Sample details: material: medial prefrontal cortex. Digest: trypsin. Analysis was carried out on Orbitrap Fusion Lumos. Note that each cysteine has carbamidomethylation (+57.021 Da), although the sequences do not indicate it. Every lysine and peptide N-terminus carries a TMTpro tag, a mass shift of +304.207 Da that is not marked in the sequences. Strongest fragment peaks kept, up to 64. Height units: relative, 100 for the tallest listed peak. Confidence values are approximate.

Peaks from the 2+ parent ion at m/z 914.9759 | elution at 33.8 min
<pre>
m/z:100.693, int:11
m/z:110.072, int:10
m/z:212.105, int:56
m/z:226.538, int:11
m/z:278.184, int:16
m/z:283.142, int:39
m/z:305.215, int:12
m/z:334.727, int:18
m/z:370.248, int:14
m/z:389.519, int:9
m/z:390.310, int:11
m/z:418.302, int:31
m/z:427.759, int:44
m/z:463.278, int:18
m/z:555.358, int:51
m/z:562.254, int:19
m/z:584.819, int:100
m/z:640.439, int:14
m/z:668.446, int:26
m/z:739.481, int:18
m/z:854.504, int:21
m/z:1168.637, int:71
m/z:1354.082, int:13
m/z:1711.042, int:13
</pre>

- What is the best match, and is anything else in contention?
  1. LHLADAQDVPNASSS - 99%

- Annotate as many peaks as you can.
  562.254: y6 | 418.302: b1 | 555.358: b2 | 668.446: b3 | 739.481: b4 | 854.504: b5 | 1168.637: b8 | 584.819: b8²⁺ | 390.310: a1 | 640.439: a3 | 212.105: int(PN) | 283.142: int(PNA) | 110.072: immonium H | 305.215: whole tag

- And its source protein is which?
  Coiled-coil domain containing 28A (Ccdc28a, Q3UFK1), residues 170 to 184.

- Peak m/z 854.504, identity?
  The signal at m/z 854.504 corresponds to b5, namely the first 5 residues (LHLAD), charge 1+.

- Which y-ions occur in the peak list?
  y6.

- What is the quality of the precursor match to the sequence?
  Against the calculated m/z of 914.9716, the error is +4.6 ppm.